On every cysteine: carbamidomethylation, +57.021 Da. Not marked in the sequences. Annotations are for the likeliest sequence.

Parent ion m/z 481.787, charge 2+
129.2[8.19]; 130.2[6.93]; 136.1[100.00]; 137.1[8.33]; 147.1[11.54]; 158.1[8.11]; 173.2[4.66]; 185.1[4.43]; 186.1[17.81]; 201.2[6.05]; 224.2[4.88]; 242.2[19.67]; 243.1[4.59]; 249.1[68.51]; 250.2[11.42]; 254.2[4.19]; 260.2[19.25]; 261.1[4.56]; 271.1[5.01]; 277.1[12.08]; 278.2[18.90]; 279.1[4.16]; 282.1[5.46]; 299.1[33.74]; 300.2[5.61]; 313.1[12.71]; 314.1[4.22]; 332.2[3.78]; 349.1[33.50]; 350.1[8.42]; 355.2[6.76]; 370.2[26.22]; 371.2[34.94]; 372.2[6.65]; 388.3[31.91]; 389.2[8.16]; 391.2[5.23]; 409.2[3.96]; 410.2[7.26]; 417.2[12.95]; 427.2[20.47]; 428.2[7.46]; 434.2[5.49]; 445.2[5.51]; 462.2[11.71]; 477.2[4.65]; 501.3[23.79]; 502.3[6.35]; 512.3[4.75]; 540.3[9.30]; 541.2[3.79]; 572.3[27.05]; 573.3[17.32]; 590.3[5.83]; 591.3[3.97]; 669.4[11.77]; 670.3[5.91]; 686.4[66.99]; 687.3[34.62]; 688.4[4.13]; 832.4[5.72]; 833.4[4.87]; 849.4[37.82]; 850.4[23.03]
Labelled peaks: 147.1 -> y(1), 260.2 -> y(2), 388.3 -> y(3), 501.3 -> y(4), 572.3 -> y(5), 686.4 -> y(6), 849.4 -> y(7), 277.1 -> b(2), 391.2 -> b(3), 462.2 -> b(4), 129.2 -> y(1)-H2O, 242.2 -> y(2)-H2O, 370.2 -> y(3)-H2O, 371.2 -> y(3)-NH3, 669.4 -> y(6)-NH3, 832.4 -> y(7)-NH3, 445.2 -> b(4)-NH3, 249.1 -> a(2), 434.2 -> a(4), 136.1 -> imm(Y), 372.2 -> y(3)-NH3 isotope, 389.2 -> y(3) isotope, 502.3 -> y(4) isotope, 670.3 -> y(6)-NH3 isotope, 687.3 -> y(6) isotope, 850.4 -> y(7) isotope
Proposed peptides:
1. IYNAIQLK [99%]
Mods: none | Elemental formula: C45H75N11O12 | Share of listed intensity explained: 65% | Bonds covered: 7 of 7 | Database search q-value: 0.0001 | Species: Trichodesmium erythraeum | Precursor neutral mass: 961.559 Da | Stretches of unproven order: none

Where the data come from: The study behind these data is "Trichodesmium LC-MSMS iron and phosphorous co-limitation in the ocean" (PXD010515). Sample organism: Trichodesmium erythraeum IMS101. Sample conditions: strain: IMS101. The digesting enzyme was trypsin. The instrument used was Orbitrap Fusion. Fragment masses are of low resolution, good to about 0.5 m/z.